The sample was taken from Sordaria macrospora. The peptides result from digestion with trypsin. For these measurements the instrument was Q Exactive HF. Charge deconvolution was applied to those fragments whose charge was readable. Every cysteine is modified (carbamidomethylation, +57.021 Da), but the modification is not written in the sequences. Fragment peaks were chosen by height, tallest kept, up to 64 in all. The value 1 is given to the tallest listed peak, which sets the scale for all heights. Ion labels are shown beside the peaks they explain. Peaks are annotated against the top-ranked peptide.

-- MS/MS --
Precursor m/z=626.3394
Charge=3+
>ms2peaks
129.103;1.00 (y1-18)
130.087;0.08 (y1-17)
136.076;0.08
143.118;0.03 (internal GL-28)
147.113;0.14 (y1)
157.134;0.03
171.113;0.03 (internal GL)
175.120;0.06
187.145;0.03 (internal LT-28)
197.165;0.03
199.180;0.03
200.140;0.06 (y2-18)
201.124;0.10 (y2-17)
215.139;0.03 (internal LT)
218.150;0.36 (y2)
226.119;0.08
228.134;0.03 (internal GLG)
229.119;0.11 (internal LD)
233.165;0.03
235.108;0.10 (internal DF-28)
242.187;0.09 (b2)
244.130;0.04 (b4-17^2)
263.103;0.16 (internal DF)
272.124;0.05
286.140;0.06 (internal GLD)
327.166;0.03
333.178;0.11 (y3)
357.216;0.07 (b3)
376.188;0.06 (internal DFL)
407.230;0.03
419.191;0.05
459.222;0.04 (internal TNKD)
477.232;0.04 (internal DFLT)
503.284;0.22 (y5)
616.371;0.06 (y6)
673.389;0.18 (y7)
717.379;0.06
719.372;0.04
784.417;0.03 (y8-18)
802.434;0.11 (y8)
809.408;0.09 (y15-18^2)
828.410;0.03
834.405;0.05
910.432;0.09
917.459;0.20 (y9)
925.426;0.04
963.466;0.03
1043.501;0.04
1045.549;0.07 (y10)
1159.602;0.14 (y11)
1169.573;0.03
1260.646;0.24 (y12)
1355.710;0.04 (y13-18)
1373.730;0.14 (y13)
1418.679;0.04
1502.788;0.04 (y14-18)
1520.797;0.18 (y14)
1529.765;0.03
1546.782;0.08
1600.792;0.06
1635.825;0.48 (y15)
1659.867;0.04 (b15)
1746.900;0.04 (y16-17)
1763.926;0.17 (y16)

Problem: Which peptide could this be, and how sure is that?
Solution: {"IKDFLTNKDEGLGLDAK": 0.99}

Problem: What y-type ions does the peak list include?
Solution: y1, y2, y3, y5, y6, y7, y8, y9, y10, y11, y12, y13, y14, y15 and y16.

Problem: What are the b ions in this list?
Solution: b2, b3 and b15.

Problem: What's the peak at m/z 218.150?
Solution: m/z 218.150 is identified as y2, representing the last 2 residues (AK), charge 1+.